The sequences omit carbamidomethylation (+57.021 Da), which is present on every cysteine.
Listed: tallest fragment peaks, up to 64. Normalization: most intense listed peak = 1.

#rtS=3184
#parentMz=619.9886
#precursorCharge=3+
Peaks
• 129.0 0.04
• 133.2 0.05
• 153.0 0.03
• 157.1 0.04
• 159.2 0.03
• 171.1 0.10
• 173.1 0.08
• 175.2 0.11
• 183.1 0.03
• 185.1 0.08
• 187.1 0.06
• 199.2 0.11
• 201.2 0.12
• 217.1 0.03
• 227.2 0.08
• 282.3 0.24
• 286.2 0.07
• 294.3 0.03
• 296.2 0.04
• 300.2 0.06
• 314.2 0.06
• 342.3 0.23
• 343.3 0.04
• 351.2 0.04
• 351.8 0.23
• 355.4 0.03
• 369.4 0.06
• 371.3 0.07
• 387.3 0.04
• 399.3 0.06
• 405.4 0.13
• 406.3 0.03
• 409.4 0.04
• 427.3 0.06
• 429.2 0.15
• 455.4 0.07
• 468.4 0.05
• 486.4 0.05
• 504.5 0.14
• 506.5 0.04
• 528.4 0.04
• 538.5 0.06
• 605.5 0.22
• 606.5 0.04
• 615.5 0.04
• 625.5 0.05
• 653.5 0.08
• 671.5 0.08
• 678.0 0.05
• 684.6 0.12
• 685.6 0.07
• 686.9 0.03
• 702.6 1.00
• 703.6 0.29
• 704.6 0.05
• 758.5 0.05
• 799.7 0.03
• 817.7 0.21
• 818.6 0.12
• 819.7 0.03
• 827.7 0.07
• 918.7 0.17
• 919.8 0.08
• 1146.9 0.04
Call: LSVVSPEDLTDPTVTER
Confidence: secure
Close rivals: -
Chemical formula: C79H132N20O31
Monoisotopic mass: 1856.9367 Da
Intensity explained: 57%
Cleavages seen: 10 of 16
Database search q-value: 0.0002
Measured neutral mass: 1856.944 Da
Interpreted peaks: y1 175.2, b2 201.2, b3-H2O 282.3, y6(2+) 351.8, y3-H2O 387.3, y3 405.4, y3 isotope 406.3, y7(2+) 409.4, b5-H2O 468.4, y4 504.5, y5 605.5, y5 isotope 606.5, y6-H2O or a7 684.6, y6 702.6, y6 isotope 703.6, y7 817.7, y7 isotope 818.6, b8 827.7, y8 918.7, y8 isotope 919.8, y10 1146.9

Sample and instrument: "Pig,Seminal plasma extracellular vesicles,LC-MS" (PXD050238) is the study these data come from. The biological material was derived from Sus scrofa domesticus. The sample: strain: Yorkshire; material: seminal plasma extracellular vesicles; extract: ultracentrifugation-isolated vesicles, urea lysis, FASP trypsin digest. The proteins underwent trypsin digestion. How were the spectra acquired? On Orbitrap Fusion, using HCD. Fragment masses are of low resolution, good to about 0.5 m/z.